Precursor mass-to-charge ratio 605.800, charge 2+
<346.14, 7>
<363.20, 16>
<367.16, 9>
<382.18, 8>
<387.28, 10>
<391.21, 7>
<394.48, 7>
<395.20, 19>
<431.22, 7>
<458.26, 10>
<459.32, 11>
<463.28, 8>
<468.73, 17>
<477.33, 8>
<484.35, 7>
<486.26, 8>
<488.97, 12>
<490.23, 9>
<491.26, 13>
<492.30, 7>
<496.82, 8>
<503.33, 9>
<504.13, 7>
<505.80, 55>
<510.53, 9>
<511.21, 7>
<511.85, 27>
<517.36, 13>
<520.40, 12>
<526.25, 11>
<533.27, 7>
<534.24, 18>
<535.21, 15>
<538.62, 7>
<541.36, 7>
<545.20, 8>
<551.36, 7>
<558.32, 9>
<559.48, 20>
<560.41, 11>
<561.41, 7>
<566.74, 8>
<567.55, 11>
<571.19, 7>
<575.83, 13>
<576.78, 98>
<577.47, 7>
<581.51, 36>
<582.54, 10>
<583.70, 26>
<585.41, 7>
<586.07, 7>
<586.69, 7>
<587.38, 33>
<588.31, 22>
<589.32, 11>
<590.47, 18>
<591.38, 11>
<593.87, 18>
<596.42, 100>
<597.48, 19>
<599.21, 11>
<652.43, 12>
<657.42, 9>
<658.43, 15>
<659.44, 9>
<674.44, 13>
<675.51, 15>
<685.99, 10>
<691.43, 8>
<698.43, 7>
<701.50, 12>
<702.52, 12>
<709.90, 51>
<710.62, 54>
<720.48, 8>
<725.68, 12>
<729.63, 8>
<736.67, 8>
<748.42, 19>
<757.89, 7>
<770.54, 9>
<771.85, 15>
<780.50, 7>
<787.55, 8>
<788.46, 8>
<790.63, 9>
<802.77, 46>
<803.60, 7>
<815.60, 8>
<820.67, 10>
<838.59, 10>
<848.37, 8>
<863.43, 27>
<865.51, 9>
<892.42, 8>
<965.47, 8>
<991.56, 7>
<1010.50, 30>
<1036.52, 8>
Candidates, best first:
#1 SLFDGSLQGMR - almost certain, 99%
Modified residues: none
Chemical formula: C51H83N15O17S
Share of listed intensity explained: 21%
Bond coverage: 7 of 10
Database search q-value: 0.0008
Source protein: Carbamoyl phosphate synthase small chain (carA, A0A1E7YUC1)
Position in protein: 323-333
Organism: Acidithiobacillus caldus
Observed mass: 1209.585 Da
Order not shown by the fragments: S1-L2, S6-L7, G9-M10
Explained peaks:
mz,ion
363.20,y3
463.28,b4
491.26,y4
505.80,y9++
520.40,b5
596.42,parent-H2O++
691.43,y6
720.48,b7
748.42,y7
848.37,b8
863.43,y8
1010.50,y9
1036.52,b10

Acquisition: The sample derives from Acidithiobacillus caldus. Acetone-precipitated proteins dissolved in urea/thiourea, reduced with DTT, alkylated with iodoacetamide, digested with LysC then trypsin, desalted on STAGE tips; nano-LC with a 180 min gradient, Orbitrap MS/MS, positive mode, data-dependent acquisition. Recorded for this sample: strain: DSM 8584; genome: GCF_000175575.2; setting: axenic continuous culture, 38 °C; medium: Mackintosh basal salt medium with 5 mM potassium tetrathionate, pH 2.0. Protease: trypsin. Fragmentation by CID; spectra measured on LTQ Orbitrap Elite. Fragment m/z values are accurate only to about 0.5.